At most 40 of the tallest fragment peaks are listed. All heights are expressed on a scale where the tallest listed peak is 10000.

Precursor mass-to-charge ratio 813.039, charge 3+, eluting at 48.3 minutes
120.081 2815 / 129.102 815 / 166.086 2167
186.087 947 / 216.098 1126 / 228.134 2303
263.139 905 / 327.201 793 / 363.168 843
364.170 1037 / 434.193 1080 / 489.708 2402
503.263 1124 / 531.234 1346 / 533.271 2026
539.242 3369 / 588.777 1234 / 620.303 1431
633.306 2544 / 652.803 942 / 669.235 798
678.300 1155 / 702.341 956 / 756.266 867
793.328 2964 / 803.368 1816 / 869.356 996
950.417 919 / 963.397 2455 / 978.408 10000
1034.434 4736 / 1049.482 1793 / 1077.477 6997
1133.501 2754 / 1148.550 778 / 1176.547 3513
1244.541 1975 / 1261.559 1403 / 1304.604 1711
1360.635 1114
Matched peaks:
y1 166.09
y4 503.26
y7 803.37
y8 963.40
y9 1034.43
y10 1133.50
y11 1261.56
y12 1360.64
b4 531.23
b5 678.30
b6 793.33
b8 978.41
b8++ 489.71
b9 1077.48
b9++ 539.24
b10 1176.55
b10++ 588.78
b11 1304.60
b11++ 652.80
b12++ 702.34
y11-NH3 1244.54
a8 950.42
a9 1049.48
a10 1148.55
GQ internal 186.09
QV internal 228.13
QVV internal 327.20
imm(F) 120.08
Top candidate: RMQDFDGQVVQVAC[+57.0215]GQDHSLF
Confidence: high
Also possible: nothing close
Theoretical neutral mass: 2436.0951 Da
Matched intensity: 82%
Backbone bonds with an ion: 12 of 20
Protein: RCC1-like G exchanging factor-like protein (RCC1L, Q96I51)
Protein positions: 224-244
Organism: Homo sapiens
Order not shown by the fragments: R1-D4, G7-Q8, G15-D17, H18-L20

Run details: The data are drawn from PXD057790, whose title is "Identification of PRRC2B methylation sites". The origin of the sample is Homo sapiens. Anti-HA immunoprecipitation from HEK 293T cells; S-trap digestion with chymotrypsin, reduction and alkylation, Oasis HLB cleanup; nanoAcquity nanoLC on Q Exactive Plus, DDA Top10; Proteome Discoverer search for arginine methylation. The protease used was chymotrypsin. Fragmentation | HCD.